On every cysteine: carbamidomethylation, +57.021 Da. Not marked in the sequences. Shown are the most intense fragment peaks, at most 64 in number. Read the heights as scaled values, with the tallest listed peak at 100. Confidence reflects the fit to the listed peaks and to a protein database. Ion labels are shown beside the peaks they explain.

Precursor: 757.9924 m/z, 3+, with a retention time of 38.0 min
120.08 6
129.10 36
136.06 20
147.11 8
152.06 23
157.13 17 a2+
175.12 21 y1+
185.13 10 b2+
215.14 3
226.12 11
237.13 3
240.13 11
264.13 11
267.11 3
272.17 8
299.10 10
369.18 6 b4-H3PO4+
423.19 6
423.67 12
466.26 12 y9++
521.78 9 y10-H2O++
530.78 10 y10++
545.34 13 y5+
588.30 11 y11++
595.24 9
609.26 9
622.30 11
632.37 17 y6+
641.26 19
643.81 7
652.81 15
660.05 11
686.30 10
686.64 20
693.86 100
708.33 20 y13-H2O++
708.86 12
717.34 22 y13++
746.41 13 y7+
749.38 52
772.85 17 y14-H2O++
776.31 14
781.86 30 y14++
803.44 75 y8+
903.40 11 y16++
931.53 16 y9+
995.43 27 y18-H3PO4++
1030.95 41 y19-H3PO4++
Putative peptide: LAS(ph)DNEEEEDEKGNSGSLIR (99%)
PTMs: phosphorylation on S3
Chemical formula: C87H143N26O43P
Precursor error: +0.6 ppm
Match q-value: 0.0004
Measured neutral mass: 2270.955 Da
Termini: one end was not made by the enzyme
Order not fixed by the main ion series: L1-A2, S3-D4, N5-E6, G16-I19

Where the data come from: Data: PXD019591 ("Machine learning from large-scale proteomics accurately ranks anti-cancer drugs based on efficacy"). Sampled organism(s): Homo sapiens. The protease used was trypsin. Measurements were performed with Q Exactive Plus as the instrument.